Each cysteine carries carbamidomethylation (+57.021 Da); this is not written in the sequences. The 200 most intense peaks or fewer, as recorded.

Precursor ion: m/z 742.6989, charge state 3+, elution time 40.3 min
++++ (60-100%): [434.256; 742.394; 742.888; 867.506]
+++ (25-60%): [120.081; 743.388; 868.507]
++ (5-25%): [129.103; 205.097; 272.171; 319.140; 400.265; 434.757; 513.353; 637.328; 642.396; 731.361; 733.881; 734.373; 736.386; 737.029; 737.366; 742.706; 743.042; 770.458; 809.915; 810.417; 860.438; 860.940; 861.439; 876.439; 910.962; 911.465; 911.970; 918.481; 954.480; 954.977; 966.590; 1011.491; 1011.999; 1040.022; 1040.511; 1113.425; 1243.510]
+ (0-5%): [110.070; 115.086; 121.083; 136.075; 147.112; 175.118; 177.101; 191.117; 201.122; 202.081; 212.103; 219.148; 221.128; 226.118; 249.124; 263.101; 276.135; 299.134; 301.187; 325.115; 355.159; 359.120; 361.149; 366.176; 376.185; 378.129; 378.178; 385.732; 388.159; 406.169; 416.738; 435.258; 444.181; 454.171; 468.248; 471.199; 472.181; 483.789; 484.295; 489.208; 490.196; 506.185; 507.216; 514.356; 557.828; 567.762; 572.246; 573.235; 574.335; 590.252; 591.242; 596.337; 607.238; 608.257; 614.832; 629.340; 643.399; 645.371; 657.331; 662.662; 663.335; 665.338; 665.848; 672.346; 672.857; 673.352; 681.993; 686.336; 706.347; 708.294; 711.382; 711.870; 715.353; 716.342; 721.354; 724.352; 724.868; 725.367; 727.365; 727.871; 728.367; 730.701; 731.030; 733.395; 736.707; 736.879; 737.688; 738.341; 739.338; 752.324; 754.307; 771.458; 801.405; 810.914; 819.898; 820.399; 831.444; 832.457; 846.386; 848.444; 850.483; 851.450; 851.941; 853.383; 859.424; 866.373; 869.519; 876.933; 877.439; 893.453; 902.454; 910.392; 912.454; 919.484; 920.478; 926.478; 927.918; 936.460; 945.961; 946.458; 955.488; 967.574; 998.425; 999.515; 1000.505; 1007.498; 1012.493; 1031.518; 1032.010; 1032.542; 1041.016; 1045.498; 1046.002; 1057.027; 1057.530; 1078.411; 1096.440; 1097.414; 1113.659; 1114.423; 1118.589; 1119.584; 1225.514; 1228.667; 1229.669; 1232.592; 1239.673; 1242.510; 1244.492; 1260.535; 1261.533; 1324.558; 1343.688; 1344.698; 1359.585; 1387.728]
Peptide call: FGNSTTFQDDFVPQEIKPR, confident
Calculated mass: 2225.0753 Da
Cleavages seen: 18 of 18
Order taken from the database: none
Ion assignments:
- 120.081: imm F
- 121.083: imm F isotope
- 175.118: y1
- 177.101: a2
- 202.081: internal-NS
- 205.097: b2
- 221.128: internal-TF-CO
- 226.118: internal-PQ
- 249.124: internal-TF
- 263.101: internal-DF
- 272.171: y2
- 276.135: internal-FQ
- 319.140: b3
- 355.159: internal-PQE
- 359.120: internal-QDD
- 378.129: internal-DDF
- 378.178: a4
- 385.732: y6++
- 388.159: b4-H2O
- 400.265: y3
- 406.169: b4
- 434.256: y7++
- 434.757: y7++ isotope
- 435.258: y7++ 2nd isotope
- 468.248: internal-PQEI
- 483.789: y8++
- 484.295: y8++ isotope
- 489.208: b5-H2O
- 490.196: b5-NH3
- 506.185: internal-FQDD
- 507.216: b5
- 513.353: y4
- 514.356: y4 isotope
- 590.252: b6-H2O
- 591.242: b6-NH3
- 596.337: internal-PQEIK
- 608.257: b6
- 614.832: y10++
- 642.396: y5
- 643.399: y5 isotope
- 663.335: y11-H2O++
- 672.346: y11++
- 727.365: y12-H2O++
- 727.871: y12-NH3++
- 728.367: y12-NH3++ isotope
- 736.386: y12++
- 736.707: precursor-H2O+++
- 737.029: precursor-NH3+++
- 737.366: precursor-NH3+++ isotope
- 770.458: y6
- 771.458: y6 isotope
- 801.405: y13-NH3++
- 809.915: y13++
- 810.417: y13++ isotope
- 810.914: y13++ 2nd isotope
- 850.483: y7-NH3
- 851.450: y14-H2O++
- 851.941: y14-NH3++
- 860.438: y14++
- 860.940: y14++ isotope
- 861.439: y14++ 2nd isotope
- 866.373: b8-NH3
- 867.506: y7
- 868.507: y7 isotope
- 902.454: y15-NH3++
- 910.962: y15++
- 911.465: y15++ isotope
- 911.970: y15++ 2nd isotope
- 945.961: y16-NH3++
- 946.458: y16-NH3++ isotope
- 954.480: y16++
- 954.977: y16++ isotope
- 966.590: y8
- 998.425: b9
- 1011.491: y17++
- 1011.999: y17++ isotope
- 1012.493: y17++ 2nd isotope
- 1040.022: y18++
- 1096.440: b10-NH3
- 1113.659: y9
- 1228.667: y10
- 1229.669: y10 isotope
- 1242.510: b11-H2O
- 1243.510: b11-NH3
- 1260.535: b11
- 1261.533: b11 isotope
- 1343.688: y11
- 1344.698: y11 isotope
- 1359.585: b12

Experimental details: Experimental condition: run type: standard. Fragmentation | HCD. Material: synthetic peptides.